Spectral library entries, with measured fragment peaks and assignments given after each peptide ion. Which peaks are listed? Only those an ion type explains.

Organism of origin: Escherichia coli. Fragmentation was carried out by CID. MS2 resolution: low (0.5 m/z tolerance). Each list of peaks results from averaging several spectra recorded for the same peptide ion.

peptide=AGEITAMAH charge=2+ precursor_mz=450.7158
227.10 9 y2
258.10 16 b3
265.60 3 y5²⁺
353.20 3 b4-H2O
358.20 20 y3
359.10 3 y3 iso1
371.20 42 b4
372.20 3 b4 iso1
386.50 12 y7²⁺
415.30 3 y8²⁺
429.10 34 y4
430.10 6 y4 iso1
441.60 39 p-H2O²⁺
472.20 15 b5
473.30 3 b5 iso1
512.20 3 y5-H2O
525.20 7 b6-H2O
526.10 1 b6-H2O iso1
530.20 100 y5
531.30 14 y5 iso1
543.10 12 b6
643.20 47 y6
644.30 8 y6 iso1
674.30 5 b7
745.20 2 b8
Probability: 99%

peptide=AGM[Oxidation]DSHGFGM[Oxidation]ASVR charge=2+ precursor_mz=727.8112
532.80 17 y10²⁺
615.10 19 b6
616.20 5 b6 iso1
636.40 20 y6
663.80 100 y12²⁺
672.20 11 b7
683.30 35 y13-H2O²⁺
718.70 10 p-H2O²⁺
819.40 10 b8
840.40 32 y8
841.50 13 y8 iso1
977.50 14 y9
978.40 7 y9 iso1
1064.30 13 y10
Probability: 99%

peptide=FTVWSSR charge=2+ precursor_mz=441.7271
221.10 19 a2
231.10 7 b2-H2O
249.10 30 b2
262.10 4 y2
317.70 13 y5²⁺
330.10 23 b3-H2O
349.30 22 y3
350.20 2 y3 iso1
432.80 74 p-H2O²⁺
506.30 4 a4
535.30 74 y4
536.40 11 y4 iso1
634.40 100 y5
635.40 18 y5 iso1
735.40 6 y6
736.30 2 y6 iso1
Probability: 99%